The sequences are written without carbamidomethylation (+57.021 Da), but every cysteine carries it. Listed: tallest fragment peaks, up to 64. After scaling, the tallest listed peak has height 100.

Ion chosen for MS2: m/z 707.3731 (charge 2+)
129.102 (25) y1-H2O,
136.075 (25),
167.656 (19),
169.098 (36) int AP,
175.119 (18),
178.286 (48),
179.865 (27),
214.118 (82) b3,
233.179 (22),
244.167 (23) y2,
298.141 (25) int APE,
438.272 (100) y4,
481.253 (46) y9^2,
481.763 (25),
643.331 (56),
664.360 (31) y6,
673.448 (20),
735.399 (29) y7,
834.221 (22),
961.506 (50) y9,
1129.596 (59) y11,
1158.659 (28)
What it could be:
* GGVAPAPEAPEPPPK, probability 99%
Elemental formula: C64H100N16O20 | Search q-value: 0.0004 | Precursor neutral mass: 1412.732 Da

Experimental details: Material from Homo sapiens was analysed. Experimental condition: strain: OSU-CLL; material: cells; treatment: alkyne-tagged analog 19; time: 2 h; extract: click-chemistry biotin azide streptavidin pull-down, tryptic digest. The proteins underwent trypsin digestion. The instrument was Orbitrap Fusion Lumos, and the fragmentation method was HCD.